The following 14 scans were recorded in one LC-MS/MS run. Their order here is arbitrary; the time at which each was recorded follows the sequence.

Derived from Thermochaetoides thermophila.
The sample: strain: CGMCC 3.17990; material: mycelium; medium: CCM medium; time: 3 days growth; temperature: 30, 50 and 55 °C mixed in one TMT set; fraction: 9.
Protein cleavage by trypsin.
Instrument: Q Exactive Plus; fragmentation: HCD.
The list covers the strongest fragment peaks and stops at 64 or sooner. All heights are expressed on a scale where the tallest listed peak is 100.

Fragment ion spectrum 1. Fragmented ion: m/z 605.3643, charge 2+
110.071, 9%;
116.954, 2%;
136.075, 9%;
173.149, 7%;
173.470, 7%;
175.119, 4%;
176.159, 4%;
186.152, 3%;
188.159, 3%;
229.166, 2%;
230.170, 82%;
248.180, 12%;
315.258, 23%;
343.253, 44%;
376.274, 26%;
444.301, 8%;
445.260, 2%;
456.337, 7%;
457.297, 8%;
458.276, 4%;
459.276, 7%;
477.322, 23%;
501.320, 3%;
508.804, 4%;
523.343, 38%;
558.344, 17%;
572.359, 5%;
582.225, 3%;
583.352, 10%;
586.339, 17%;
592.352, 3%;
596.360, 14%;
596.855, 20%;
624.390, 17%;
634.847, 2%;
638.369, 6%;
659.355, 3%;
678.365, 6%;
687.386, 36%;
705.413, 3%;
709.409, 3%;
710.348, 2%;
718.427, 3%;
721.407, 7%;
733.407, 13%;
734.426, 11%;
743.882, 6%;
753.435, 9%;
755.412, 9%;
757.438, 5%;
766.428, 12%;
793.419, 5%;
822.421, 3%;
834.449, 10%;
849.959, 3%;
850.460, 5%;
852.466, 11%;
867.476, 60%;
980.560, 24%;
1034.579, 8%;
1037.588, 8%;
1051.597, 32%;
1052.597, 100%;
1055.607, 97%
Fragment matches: intact tag at 230.170; a1+ at 315.258; b1+ at 343.253; y1+ at 376.274; b2+ at 444.301; b3+ at 501.320; y2+ at 523.343; b4+ at 572.359; prec-H2O++ at 596.360; prec-NH3++ at 596.855; y3+ at 638.369; b5+ at 687.386; y4+ at 709.409; y5+ at 766.428; b6+ at 834.449; y6+ at 867.476
Peptide candidates: {"(tmt)-LTGADFK(tmt)": "confident"}
tR = 20.6 min

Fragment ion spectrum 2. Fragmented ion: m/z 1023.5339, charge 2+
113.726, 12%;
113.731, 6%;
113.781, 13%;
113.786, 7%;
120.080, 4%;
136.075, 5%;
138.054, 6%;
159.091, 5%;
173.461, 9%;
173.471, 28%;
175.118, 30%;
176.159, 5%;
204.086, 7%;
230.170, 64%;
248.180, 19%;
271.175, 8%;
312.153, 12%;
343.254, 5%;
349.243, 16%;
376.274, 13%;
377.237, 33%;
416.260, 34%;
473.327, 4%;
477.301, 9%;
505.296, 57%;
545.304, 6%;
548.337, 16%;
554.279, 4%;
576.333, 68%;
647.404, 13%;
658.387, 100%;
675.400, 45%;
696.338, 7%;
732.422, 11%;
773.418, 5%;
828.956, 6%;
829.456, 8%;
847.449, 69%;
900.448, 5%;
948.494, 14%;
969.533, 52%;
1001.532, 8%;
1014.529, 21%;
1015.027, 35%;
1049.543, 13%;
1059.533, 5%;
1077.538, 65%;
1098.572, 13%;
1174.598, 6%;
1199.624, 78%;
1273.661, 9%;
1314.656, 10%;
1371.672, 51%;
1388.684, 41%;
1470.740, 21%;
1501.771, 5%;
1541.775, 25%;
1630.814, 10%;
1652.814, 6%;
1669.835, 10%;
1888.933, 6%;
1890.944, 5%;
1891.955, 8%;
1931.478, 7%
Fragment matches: imm(F) at 120.080; y1+ at 175.118; intact tag at 230.170; y2-NH3+ at 271.175; internal-PVD at 312.153; a1+ at 349.243; b1+ at 377.237; y4+ at 416.260; a2+ at 477.301; b2+ at 505.296; y5+ at 545.304; a3+ at 548.337; internal-PVDIE at 554.279; b3+ at 576.333; a4+ at 647.404; y6+ at 658.387; b4+ at 675.400; b5+ at 732.422; y7+ at 773.418; b6+ at 847.449; b7+ at 948.494; y9+ at 969.533; prec-H2O++ at 1014.529; prec-NH3++ at 1015.027; a8+ at 1049.543; b8-H2O+ at 1059.533; b8+ at 1077.538; y10+ at 1098.572; b9+ at 1174.598; y11+ at 1199.624; b10+ at 1273.661; y12+ at 1314.656; y13+ at 1371.672; b11+ at 1388.684; y14+ at 1470.740; b12+ at 1501.771; y15+ at 1541.775; b13+ at 1630.814; y16-NH3+ at 1652.814; y16+ at 1669.835
Peptide candidates: {"(tmt)-FQAVGDTEPVDIEGALR": "confident"}
tR = 27.6 min

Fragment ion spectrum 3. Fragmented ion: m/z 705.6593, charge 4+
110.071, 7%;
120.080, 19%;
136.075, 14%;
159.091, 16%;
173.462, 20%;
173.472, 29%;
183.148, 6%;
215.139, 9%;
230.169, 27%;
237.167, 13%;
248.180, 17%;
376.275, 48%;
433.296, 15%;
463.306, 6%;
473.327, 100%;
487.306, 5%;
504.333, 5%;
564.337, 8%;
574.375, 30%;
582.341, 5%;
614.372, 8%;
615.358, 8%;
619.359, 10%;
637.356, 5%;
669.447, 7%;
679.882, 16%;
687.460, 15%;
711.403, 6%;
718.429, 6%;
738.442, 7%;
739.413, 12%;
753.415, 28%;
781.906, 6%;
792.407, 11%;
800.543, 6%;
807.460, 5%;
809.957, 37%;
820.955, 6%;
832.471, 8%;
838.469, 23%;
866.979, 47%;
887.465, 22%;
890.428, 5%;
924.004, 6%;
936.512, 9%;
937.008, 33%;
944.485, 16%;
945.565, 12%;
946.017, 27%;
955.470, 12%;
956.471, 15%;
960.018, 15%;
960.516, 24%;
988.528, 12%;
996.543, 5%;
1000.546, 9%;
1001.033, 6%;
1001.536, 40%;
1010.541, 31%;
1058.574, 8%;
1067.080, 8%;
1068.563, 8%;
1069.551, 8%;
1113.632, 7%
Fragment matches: imm(F) at 120.080; imm(W) at 159.091; internal-TL at 215.139; intact tag at 230.169; y2++ at 237.167; y1+ at 376.275; y2+ at 473.327; internal-EK(tmt) at 487.306; y8-NH3++ at 564.337; y3+ at 574.375; b4+ at 614.372; b7++ at 615.358; y4-H2O+ at 669.447; b8++ at 679.882; y4+ at 687.460; b9++ at 753.415; y5+ at 800.543; b10++ at 809.957; b11++ at 838.469; b12++ at 866.979; b13++ at 960.018; b13++ M+1 at 960.516; b14-H2O++ at 1001.536; b14++ at 1010.541; b15-NH3++ at 1058.574; b15++ at 1067.080
Peptide candidates: {"(tmt)-VVADEK(tmt)EEFIGGWTLLTPK(tmt)": "confident"}
tR = 33.1 min

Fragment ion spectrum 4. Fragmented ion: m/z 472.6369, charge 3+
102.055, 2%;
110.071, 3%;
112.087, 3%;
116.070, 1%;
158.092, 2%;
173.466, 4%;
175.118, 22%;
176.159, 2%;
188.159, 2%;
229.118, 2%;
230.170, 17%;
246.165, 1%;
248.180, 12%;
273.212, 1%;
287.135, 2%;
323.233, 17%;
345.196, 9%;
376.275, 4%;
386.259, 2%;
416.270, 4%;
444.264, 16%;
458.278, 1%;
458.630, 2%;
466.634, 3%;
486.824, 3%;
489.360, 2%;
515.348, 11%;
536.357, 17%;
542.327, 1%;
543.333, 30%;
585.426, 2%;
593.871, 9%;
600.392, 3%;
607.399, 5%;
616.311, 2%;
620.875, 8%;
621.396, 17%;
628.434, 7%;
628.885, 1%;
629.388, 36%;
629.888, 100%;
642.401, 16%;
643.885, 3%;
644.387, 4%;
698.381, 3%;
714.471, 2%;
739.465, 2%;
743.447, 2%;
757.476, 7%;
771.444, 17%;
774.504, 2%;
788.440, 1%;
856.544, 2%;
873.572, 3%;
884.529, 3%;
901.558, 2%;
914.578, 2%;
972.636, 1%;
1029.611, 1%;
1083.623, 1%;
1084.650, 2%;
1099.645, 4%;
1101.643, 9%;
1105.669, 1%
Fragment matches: imm(E) at 102.055; imm(R-NH3) at 112.087; y1-NH3+ at 158.092; y1+ at 175.118; internal-VE at 229.118; intact tag at 230.170; y3++ at 323.233; b1+ at 345.196; a2+ at 416.270; b2+ at 444.264; prec-H2O+++ at 466.634; y6++ at 486.824; y7++ at 536.357; b3+ at 543.333; internal-ELK(tmt) at 600.392; b7++ at 621.396; y3-NH3+ at 628.434; b4+ at 642.401; a5+ at 743.447; y4-NH3+ at 757.476; b5+ at 771.444; y4+ at 774.504; y5-NH3+ at 856.544; y5+ at 873.572; b6+ at 884.529; y6+ at 972.636
Peptide candidates: {"(tmt)-DVVVELK(tmt)R": "confident"}
tR = 17.9 min

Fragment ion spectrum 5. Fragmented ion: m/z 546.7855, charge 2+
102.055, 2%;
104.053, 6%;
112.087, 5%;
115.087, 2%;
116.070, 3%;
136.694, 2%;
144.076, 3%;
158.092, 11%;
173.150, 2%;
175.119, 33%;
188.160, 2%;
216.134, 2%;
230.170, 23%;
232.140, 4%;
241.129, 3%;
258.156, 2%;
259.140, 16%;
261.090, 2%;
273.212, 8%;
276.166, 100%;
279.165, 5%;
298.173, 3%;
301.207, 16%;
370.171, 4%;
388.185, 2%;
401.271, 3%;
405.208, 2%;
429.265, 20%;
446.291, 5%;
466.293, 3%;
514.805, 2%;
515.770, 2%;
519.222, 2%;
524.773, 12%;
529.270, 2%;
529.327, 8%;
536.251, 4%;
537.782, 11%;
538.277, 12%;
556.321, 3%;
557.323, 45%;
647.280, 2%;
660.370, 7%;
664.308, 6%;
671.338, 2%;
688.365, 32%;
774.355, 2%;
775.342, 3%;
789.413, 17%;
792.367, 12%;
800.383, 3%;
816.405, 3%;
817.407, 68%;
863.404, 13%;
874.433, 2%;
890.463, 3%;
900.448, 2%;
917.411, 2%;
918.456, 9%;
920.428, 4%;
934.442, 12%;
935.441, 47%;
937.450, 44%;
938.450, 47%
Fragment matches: imm(E) at 102.055; imm(M) at 104.053; imm(R-NH3) at 112.087; y1-NH3+ at 158.092; y1+ at 175.119; intact tag at 230.170; y2-H2O+ at 258.156; y2-NH3+ at 259.140; internal-ME at 261.090; a1+ at 273.212; y2+ at 276.166; b1+ at 301.207; y3-NH3+ at 388.185; a2+ at 401.271; y3+ at 405.208; b2+ at 429.265; y4-NH3+ at 519.222; a3+ at 529.327; y4+ at 536.251; prec-H2O++ at 537.782; prec-NH3++ at 538.277; b3+ at 557.323; y5-NH3+ at 647.280; a4+ at 660.370; y5+ at 664.308; b4-NH3+ at 671.338; b4+ at 688.365; y6-H2O+ at 774.355; y6-NH3+ at 775.342; a5+ at 789.413; y6+ at 792.367; b5-NH3+ at 800.383; b5+ at 817.407; a6+ at 890.463; b6-H2O+ at 900.448; b6+ at 918.456
Peptide candidates: {"(tmt)-AQQMETR": "confident"}
tR = 7.6 min

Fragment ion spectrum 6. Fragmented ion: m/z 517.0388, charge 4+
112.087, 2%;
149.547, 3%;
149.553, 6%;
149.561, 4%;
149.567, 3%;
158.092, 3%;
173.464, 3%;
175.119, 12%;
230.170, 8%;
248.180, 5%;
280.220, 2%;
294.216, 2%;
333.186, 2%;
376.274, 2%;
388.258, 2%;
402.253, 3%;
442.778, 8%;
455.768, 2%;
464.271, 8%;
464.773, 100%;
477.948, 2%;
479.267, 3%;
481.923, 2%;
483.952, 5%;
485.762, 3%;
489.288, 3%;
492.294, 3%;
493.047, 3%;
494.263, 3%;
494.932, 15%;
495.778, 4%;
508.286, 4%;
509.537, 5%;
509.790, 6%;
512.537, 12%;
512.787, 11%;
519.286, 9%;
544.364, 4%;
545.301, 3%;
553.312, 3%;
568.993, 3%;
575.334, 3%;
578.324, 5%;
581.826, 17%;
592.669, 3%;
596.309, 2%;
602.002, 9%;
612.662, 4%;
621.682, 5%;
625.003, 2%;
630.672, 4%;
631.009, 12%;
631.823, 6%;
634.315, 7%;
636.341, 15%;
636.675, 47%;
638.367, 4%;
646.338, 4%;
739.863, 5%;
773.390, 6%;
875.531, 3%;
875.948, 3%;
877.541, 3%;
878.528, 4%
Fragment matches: imm(R-NH3) at 112.087; y1-NH3+ at 158.092; y1+ at 175.119; intact tag at 230.170; b1++ at 294.216; y3+ at 333.186; b3++ at 402.253; b10+++ at 477.948; prec-H2O++++ at 512.537; prec-NH3++++ at 512.787; y5+ at 519.286; b12+++ at 545.301; b7++ at 553.312; b13+++ at 578.324; b8++ at 581.826; y12++ at 596.309; b14+++ at 602.002; b15+++ at 631.009; y13++ at 631.823; y6+ at 634.315; b9++ at 638.367; y15++ at 739.863; y7-NH3+ at 773.390
Peptide candidates: {"(tmt)-K(tmt)SEAGSSGIRDSVASR": "confident"}
tR = 8.1 min

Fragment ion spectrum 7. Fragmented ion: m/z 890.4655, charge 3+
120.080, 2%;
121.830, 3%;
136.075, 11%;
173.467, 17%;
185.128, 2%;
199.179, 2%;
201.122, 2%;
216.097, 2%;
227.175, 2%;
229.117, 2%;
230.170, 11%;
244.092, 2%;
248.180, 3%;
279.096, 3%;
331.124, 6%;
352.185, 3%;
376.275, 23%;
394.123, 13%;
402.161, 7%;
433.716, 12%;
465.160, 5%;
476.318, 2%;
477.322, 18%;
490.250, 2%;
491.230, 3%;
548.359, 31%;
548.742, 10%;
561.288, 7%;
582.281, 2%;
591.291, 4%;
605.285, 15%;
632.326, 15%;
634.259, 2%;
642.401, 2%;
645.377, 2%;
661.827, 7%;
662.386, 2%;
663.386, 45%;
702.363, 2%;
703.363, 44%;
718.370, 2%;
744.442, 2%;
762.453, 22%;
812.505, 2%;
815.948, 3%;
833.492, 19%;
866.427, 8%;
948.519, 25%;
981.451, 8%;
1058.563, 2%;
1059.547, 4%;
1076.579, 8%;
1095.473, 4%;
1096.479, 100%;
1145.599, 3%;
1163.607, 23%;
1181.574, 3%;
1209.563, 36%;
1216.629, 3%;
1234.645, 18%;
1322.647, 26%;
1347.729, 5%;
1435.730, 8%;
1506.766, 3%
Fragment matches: imm(Y) at 136.075; internal-IA at 185.128; internal-IL-CO at 199.179; internal-DI-CO at 201.122; internal-SQ at 216.097; internal-IL at 227.175; internal-DI at 229.117; intact tag at 230.170; internal-QD at 244.092; internal-YD at 279.096; internal-SQD at 331.124; y1+ at 376.275; internal-YDD at 394.123; internal-ASQD at 402.161; internal-AYDD at 465.160; y2+ at 477.322; b2+ at 490.250; y3+ at 548.359; b3+ at 561.288; b4+ at 632.326; y4-H2O+ at 645.377; y4+ at 663.386; b5+ at 703.363; y5-H2O+ at 744.442; y5+ at 762.453; y6+ at 833.492; b6+ at 866.427; y7+ at 948.519; b7+ at 981.451; y8-H2O+ at 1058.563; y8-NH3+ at 1059.547; y8+ at 1076.579; b8+ at 1096.479; y9-H2O+ at 1145.599; y9+ at 1163.607; a9+ at 1181.574; b9+ at 1209.563; y10-H2O+ at 1216.629; y10+ at 1234.645; b10+ at 1322.647; y11+ at 1347.729; b11+ at 1435.730; b12+ at 1506.766
Peptide candidates: {"(tmt)-EMAAAYDDILIASQDAVDATK(tmt)": "confident"}
tR = 35.3 min

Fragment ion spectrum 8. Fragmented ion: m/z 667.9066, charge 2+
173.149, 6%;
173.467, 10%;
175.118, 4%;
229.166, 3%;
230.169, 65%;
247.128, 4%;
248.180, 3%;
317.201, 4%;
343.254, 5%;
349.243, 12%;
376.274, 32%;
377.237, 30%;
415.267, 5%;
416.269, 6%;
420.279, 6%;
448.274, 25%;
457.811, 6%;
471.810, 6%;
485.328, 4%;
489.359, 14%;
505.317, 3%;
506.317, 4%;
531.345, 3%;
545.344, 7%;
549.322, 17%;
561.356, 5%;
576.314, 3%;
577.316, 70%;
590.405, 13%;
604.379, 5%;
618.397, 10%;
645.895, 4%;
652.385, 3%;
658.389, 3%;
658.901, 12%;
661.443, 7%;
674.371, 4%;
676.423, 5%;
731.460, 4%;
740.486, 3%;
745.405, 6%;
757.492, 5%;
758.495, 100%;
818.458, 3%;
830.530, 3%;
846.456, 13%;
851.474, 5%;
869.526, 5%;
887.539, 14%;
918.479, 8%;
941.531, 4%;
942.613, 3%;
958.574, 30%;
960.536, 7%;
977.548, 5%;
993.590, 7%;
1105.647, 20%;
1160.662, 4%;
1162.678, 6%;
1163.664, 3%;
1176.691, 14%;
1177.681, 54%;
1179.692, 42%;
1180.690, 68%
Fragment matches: intact tag at 230.169; a1+ at 349.243; y1+ at 376.274; b1+ at 377.237; a2+ at 420.279; b2+ at 448.274; y2+ at 489.359; a3+ at 549.322; b3+ at 577.316; y3+ at 590.405; prec-H2O++ at 658.901; y4+ at 661.443; b4+ at 674.371; y5-H2O+ at 740.486; b5+ at 745.405; y5+ at 758.495; a6+ at 818.458; b6+ at 846.456; y6-H2O+ at 869.526; y6+ at 887.539; b7-H2O+ at 941.531; y7+ at 958.574
Peptide candidates: {"(tmt)-FAEPATLK(tmt)": "confident"}
Probable co-eluting peptide: (tmt)-AAIAQFEK(tmt), 2+, precursor 668.40. Ions: b3+ at 485.328; y2+ at 505.317; y3+ at 652.385; y5+ at 851.474; b7+ at 960.536
tR = 21.0 min

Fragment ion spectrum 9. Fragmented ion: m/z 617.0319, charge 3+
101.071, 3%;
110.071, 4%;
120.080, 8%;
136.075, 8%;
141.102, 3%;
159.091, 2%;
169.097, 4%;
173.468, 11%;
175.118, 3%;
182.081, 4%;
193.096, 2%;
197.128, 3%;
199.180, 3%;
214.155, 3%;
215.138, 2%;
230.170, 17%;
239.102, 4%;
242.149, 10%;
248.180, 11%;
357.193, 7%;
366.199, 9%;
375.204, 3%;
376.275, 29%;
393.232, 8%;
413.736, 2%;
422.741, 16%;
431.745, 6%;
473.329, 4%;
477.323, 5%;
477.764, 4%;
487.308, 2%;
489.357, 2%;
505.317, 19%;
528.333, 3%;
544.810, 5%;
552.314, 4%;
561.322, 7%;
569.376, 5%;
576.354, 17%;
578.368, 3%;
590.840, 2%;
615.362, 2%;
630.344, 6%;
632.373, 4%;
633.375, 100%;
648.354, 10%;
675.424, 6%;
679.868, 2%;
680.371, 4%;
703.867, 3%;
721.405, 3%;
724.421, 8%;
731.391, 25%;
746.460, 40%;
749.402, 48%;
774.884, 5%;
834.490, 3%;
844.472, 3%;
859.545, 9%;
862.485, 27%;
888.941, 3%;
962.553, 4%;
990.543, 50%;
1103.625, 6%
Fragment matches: imm(Q) at 101.071; imm(Y) at 136.075; internal-PA-CO at 141.102; internal-PA at 169.097; internal-TL-H2O at 197.128; internal-LQ-CO at 214.155; internal-TL at 215.138; intact tag at 230.170; internal-LQ at 242.149; y1+ at 376.275; b1+ at 393.232; y2-H2O+ at 487.308; y2+ at 505.317; b3+ at 561.322; y3+ at 576.354; y4-H2O+ at 615.362; b4-H2O+ at 630.344; y4+ at 633.375; b4+ at 648.354; a5+ at 721.405; b5-H2O+ at 731.391; y5+ at 746.460; b5+ at 749.402; a6+ at 834.490; b6-H2O+ at 844.472; y6+ at 859.545; b6+ at 862.485; a7+ at 962.553; b7+ at 990.543; b8+ at 1103.625
Peptide candidates: {"(tmt)-YPASTLQILGAEK(tmt)": "confident"}
tR = 28.0 min

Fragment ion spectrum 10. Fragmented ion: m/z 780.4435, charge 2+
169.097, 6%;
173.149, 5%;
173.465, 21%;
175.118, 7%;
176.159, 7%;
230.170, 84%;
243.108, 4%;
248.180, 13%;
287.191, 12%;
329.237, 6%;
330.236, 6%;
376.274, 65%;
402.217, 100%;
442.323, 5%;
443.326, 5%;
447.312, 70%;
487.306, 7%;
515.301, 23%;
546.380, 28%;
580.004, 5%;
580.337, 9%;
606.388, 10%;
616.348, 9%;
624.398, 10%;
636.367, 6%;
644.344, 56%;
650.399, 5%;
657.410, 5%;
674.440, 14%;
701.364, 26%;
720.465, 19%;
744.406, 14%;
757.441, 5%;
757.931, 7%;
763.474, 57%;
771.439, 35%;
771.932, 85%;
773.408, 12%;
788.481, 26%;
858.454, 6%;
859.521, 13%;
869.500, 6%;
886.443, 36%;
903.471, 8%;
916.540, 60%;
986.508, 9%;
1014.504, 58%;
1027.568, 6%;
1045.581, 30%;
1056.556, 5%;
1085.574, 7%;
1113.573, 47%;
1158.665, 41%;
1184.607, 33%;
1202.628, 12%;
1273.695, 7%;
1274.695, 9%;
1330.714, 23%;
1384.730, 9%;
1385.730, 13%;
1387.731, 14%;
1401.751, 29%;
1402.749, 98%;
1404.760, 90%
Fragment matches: intact tag at 230.170; internal-NQ at 243.108; b1+ at 287.191; y1+ at 376.274; b2+ at 402.217; y2+ at 447.312; a3+ at 487.306; b3+ at 515.301; y3+ at 546.380; a4+ at 616.348; b4+ at 644.344; y4-NH3+ at 657.410; y4+ at 674.440; b5+ at 701.364; prec-H2O++ at 771.439; prec-NH3++ at 771.932; y5+ at 788.481; a7+ at 858.454; y6+ at 859.521; b7+ at 886.443; y7+ at 916.540; a8+ at 986.508; b8+ at 1014.504; y8-H2O+ at 1027.568; y8+ at 1045.581; a9+ at 1085.574; b9+ at 1113.573; y9+ at 1158.665; b10+ at 1184.607; y10+ at 1273.695; y10+ M+1 at 1274.695
Peptide candidates: {"(tmt)-GDIEGANQVAK(tmt)": "confident"}
tR = 13.9 min

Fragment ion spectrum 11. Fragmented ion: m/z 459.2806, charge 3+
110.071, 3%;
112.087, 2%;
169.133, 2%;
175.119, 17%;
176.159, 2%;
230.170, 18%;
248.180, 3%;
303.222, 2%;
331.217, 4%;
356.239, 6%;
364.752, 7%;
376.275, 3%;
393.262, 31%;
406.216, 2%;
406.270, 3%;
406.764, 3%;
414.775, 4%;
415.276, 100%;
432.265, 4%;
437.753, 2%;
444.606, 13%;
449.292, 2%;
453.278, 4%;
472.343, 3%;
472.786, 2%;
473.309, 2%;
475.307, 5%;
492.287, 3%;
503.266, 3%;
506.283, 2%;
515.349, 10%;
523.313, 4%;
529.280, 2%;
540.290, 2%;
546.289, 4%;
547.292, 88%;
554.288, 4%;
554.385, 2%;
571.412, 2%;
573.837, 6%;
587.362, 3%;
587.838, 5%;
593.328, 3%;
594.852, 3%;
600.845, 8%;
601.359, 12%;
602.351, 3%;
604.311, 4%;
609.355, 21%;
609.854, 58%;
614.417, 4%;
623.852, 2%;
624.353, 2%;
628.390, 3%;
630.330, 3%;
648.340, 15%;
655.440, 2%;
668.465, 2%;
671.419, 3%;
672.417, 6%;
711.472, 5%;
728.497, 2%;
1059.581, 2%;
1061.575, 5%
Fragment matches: imm(R-NH3) at 112.087; y1+ at 175.119; intact tag at 230.170; a1+ at 303.222; b1+ at 331.217; y4-NH3++ at 356.239; y4++ at 364.752; y5-H2O++ at 406.270; y5-NH3++ at 406.764; y5++ at 415.276; b2+ at 432.265; prec-H2O+++ at 453.278; y6++ at 472.786; y2-NH3+ at 515.349; y7++ at 523.313; b3-H2O+ at 529.280; b3+ at 547.292; internal-PVK(tmt) at 554.385; b7++ at 601.359; y3-NH3+ at 614.417; b4-H2O+ at 630.330; b4+ at 648.340; y4-NH3+ at 711.472; y4+ at 728.497
Peptide candidates: {"(tmt)-TTDTPVK(tmt)R": "confident"}
tR = 7.9 min

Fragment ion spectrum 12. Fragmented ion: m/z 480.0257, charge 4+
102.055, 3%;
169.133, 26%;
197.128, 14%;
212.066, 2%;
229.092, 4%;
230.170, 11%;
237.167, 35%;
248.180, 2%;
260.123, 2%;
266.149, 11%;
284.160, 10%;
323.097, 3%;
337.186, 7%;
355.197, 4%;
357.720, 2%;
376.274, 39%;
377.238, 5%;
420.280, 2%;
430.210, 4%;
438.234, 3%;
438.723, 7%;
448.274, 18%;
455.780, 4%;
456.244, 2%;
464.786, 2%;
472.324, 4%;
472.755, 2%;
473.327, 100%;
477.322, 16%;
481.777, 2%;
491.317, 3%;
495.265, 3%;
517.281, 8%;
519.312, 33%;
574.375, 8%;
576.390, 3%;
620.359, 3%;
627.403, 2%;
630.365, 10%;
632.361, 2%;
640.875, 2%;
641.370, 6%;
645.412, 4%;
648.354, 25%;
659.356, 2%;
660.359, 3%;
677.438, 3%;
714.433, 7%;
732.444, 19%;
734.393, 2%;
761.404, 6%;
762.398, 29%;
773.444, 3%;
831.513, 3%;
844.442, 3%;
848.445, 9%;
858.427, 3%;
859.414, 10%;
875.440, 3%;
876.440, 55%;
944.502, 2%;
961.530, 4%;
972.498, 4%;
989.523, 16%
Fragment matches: imm(E) at 102.055; internal-PV-CO at 169.133; internal-PV at 197.128; internal-NN at 229.092; intact tag at 230.170; y2++ at 237.167; internal-SAT at 260.123; internal-PVS-H2O at 266.149; internal-PVS at 284.160; internal-PVSA at 355.197; y5-H2O++ at 357.720; y1+ at 376.274; b1+ at 377.238; a2+ at 420.280; b2+ at 448.274; y7-H2O++ at 455.780; internal-PVSAT at 456.244; y7++ at 464.786; y2+ at 473.327; a3+ at 491.317; b3+ at 519.312; y3+ at 574.375; a4+ at 620.359; y4-H2O+ at 627.403; y4+ at 645.412; b4+ at 648.354; y5-H2O+ at 714.433; y5+ at 732.444; b5+ at 762.398; y6+ at 831.513; a6+ at 848.445; b6-H2O+ at 858.427; b6-NH3+ at 859.414; b6+ at 876.440; a7+ at 961.530; b7-NH3+ at 972.498; b7+ at 989.523
Peptide candidates: {"(tmt)-FAAENNIPVSATPK(tmt)": "confident"}
tR = 21.0 min

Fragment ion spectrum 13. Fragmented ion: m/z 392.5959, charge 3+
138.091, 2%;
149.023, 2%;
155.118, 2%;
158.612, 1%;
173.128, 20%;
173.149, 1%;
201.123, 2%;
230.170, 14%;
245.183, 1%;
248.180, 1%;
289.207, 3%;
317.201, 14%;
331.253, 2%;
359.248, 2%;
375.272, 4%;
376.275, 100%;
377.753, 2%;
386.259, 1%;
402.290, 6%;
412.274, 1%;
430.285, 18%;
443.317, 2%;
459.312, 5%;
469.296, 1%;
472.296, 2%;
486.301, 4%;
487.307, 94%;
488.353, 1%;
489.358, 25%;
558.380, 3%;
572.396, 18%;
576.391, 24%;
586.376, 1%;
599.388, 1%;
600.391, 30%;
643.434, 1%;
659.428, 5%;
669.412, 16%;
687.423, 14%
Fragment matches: internal-LS-CO at 173.128; internal-LS at 201.123; intact tag at 230.170; y2++ at 245.183; a1+ at 289.207; b1+ at 317.201; y1-NH3+ at 359.248; y1+ at 376.275; a2+ at 402.290; b2-H2O+ at 412.274; b2+ at 430.285; a3+ at 459.312; b3-H2O+ at 469.296; b3+ at 487.307; y2+ at 489.358; y3-H2O+ at 558.380; a4+ at 572.396; y3+ at 576.391; b4+ at 600.391; a5+ at 659.428; b5-H2O+ at 669.412; b5+ at 687.423
Peptide candidates: {"(tmt)-SLGLSIK(tmt)": "confident"}
tR = 22.6 min

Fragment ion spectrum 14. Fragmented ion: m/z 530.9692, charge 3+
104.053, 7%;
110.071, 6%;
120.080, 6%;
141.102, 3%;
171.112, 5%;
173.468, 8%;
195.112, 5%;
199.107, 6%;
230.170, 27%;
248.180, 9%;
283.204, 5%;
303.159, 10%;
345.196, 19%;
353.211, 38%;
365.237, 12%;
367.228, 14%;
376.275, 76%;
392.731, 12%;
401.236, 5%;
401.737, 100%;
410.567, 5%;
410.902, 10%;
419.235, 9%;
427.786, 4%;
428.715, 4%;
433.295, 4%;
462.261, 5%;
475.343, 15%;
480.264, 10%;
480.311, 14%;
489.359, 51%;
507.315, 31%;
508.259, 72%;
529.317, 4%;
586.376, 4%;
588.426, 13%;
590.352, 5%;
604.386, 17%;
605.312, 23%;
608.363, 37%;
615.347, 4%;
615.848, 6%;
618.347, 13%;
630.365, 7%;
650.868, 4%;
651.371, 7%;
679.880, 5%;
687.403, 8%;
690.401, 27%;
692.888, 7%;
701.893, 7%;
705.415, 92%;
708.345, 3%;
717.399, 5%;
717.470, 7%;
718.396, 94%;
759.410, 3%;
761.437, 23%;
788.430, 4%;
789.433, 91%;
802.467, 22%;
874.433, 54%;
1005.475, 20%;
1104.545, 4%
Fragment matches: imm(M) at 104.053; internal-PT-CO at 171.112; internal-PP at 195.112; internal-PT at 199.107; intact tag at 230.170; b1+ at 345.196; y4++ at 353.211; y1+ at 376.275; y5-H2O++ at 392.731; y5++ at 401.737; a2+ at 480.264; y2+ at 507.315; b2+ at 508.259; y3-H2O+ at 590.352; b3+ at 605.312; y3+ at 608.363; y9-NH3++ at 615.347; y4-H2O+ at 687.403; a4+ at 690.401; y4+ at 705.415; b4+ at 718.396; a5+ at 761.437; b5+ at 789.433; y5+ at 802.467
Peptide candidates: {"(tmt)-DYPLAPPTMK(tmt)": "confident"}
Probable co-eluting peptide: (tmt)-EIGTEDMVIK(tmt), 3+, precursor 531.64. Ions: y2+ at 489.359; b3+ at 529.317; y3+ at 588.426; b4+ at 630.365; b5+ at 759.410; b6+ at 874.433; b7+ at 1005.475; b8+ at 1104.545
tR = 23.4 min